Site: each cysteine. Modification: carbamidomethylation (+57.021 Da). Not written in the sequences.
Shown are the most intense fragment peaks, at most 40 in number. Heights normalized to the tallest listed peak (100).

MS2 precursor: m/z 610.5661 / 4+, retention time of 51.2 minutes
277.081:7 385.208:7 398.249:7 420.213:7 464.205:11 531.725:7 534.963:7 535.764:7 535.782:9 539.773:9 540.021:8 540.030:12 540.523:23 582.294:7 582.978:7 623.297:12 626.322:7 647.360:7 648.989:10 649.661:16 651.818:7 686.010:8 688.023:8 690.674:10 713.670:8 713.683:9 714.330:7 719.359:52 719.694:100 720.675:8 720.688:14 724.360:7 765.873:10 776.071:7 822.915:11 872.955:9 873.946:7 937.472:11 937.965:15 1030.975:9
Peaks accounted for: 651.82 y11++, 765.87 y13++, 872.96 y15++, 582.29 y15+++, 937.47 y16++, 648.99 y17+++, 719.36 y19+++, 776.07 y21+++, 647.36 b12++, 719.69 y19+++ 13C, 937.97 y16++ 13C
Potential peptides:
1) IGLPNAETLIDRYPHELSGGMR, good, 90%
Modified residues: none
Elemental formula: C106H171N31O33S
Error: -1.0 ppm
Intensity explained: 46%
Backbone bonds with an ion: 8 of 21
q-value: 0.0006
Source protein: Vitamin B12 import ATP-binding protein BtuD (NEF87_000726, A0ABY6HLQ3)
Residues the ladder does not order: G2-L3, P4-N5, T8-L9, I10-D11, Y13-R22

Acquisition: Sample source (organism): Candidatus Lokiarchaeum ossiferum. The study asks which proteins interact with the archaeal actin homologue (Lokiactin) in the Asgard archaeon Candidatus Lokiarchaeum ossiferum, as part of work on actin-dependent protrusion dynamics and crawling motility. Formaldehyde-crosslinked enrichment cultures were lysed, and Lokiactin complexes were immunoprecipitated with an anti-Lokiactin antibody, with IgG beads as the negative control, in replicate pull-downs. Experimental condition: material: formaldehyde-crosslinked cell lysate; treatment: anti-Lokiactin antibody pull-down; extract: immunoprecipitation, on-bead digest. The digest was prepared with trypsin. Mass spectrometer used: timsTOF HT.